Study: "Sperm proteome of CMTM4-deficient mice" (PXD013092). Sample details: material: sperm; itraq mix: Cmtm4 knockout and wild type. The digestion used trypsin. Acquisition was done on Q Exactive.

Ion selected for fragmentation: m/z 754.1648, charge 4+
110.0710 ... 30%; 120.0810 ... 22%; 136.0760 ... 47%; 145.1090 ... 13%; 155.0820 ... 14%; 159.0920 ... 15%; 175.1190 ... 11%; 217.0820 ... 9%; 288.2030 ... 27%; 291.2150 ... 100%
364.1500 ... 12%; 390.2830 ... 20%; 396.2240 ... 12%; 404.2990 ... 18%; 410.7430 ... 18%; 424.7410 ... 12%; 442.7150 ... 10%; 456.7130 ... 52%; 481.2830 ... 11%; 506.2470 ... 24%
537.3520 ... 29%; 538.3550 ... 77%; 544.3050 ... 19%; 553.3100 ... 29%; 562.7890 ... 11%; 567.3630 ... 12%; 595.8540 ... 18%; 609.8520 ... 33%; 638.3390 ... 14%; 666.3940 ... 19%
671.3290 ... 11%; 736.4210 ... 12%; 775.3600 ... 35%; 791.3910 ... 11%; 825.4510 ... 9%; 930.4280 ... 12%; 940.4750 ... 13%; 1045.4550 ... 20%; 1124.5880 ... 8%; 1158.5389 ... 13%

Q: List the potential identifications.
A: (itraq4)-QVEHPLLSGLLYPGLQALDEEYLK(itraq4)
Probability: 0.99
Other contenders: none

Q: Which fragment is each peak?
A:
- y1, 291.2150
- y2, 404.2990
- y3, 567.3630
- y5, 825.4510
- y6, 940.4750
- y8, 1124.5880
- b4, 638.3390
- b6²⁺, 424.7410
- b7²⁺, 481.2830
- b9²⁺, 553.3100
- b10²⁺, 609.8520
- b11²⁺, 666.3940
- b9-H2O²⁺, 544.3050
- internal-PG, 155.0820
- internal-PGLQ, 396.2240
- immonium H, 110.0710
- immonium Y, 136.0760
- tag ion, 145.1090

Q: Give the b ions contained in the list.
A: b4, b6, b7, b9, b10 and b11.